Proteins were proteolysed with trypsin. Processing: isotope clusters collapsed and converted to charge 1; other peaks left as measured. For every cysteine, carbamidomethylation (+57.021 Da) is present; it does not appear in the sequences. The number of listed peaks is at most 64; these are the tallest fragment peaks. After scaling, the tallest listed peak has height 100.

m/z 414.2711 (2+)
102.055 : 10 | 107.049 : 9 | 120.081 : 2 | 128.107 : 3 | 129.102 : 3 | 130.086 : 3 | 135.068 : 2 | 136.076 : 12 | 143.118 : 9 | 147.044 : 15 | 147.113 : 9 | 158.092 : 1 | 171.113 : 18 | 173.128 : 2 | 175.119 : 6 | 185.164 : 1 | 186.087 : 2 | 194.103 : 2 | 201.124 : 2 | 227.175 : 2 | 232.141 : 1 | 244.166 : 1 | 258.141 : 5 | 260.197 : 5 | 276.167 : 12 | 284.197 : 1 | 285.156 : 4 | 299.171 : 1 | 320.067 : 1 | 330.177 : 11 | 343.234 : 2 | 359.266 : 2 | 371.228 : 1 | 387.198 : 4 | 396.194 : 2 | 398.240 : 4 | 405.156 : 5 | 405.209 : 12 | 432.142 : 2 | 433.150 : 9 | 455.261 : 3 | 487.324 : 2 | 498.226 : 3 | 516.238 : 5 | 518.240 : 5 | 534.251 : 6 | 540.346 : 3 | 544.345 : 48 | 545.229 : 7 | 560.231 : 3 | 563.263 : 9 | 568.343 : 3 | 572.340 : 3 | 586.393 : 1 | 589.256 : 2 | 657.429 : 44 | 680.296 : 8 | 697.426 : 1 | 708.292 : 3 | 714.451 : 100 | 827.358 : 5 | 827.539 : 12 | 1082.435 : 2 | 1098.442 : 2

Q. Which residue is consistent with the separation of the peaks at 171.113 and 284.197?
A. For a gap of 113.084, the match is leucine or isoleucine (L/I), with residue mass 113.084.

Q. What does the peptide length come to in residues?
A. The peptide is 8 residues long.

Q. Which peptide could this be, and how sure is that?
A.
  LGIGQVIK 0.99

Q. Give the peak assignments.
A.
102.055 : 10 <n/a> | 107.049 : 9 <n/a> | 120.081 : 2 <n/a> | 128.107 : 3 <n/a> | 129.102 : 3 <y1-18> | 130.086 : 3 <y1-17> | 135.068 : 2 <n/a> | 136.076 : 12 <n/a> | 143.118 : 9 <a2> | 147.044 : 15 <n/a> | 147.113 : 9 <y1> | 158.092 : 1 <internal-GQ-28> | 171.113 : 18 <b2> | 173.128 : 2 <n/a> | 175.119 : 6 <n/a> | 185.164 : 1 <n/a> | 186.087 : 2 <internal-GQ> | 194.103 : 2 <n/a> | 201.124 : 2 <n/a> | 227.175 : 2 <n/a> | 232.141 : 1 <n/a> | 244.166 : 1 <y4^2> | 258.141 : 5 <n/a> | 260.197 : 5 <y2> | 276.167 : 12 <n/a> | 284.197 : 1 <b3> | 285.156 : 4 <internal-GQV> | 299.171 : 1 <internal-IGQ> | 320.067 : 1 <n/a> | 330.177 : 11 <n/a> | 343.234 : 2 <n/a> | 359.266 : 2 <y3> | 371.228 : 1 <n/a> | 387.198 : 4 <n/a> | 396.194 : 2 <n/a> | 398.240 : 4 <internal-IGQV> | 405.156 : 5 <n/a> | 405.209 : 12 <n/a> | 432.142 : 2 <n/a> | 433.150 : 9 <n/a> | 455.261 : 3 <n/a> | 487.324 : 2 <y4> | 498.226 : 3 <n/a> | 516.238 : 5 <n/a> | 518.240 : 5 <n/a> | 534.251 : 6 <n/a> | 540.346 : 3 <n/a> | 544.345 : 48 <y5> | 545.229 : 7 <n/a> | 560.231 : 3 <n/a> | 563.263 : 9 <n/a> | 568.343 : 3 <b6> | 572.340 : 3 <n/a> | 586.393 : 1 <n/a> | 589.256 : 2 <n/a> | 657.429 : 44 <y6> | 680.296 : 8 <n/a> | 697.426 : 1 <y7-17> | 708.292 : 3 <n/a> | 714.451 : 100 <y7> | 827.358 : 5 <n/a> | 827.539 : 12 <parent> | 1082.435 : 2 <n/a> | 1098.442 : 2 <n/a>

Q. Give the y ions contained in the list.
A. y1, y2, y3, y4, y5, y6 and y7.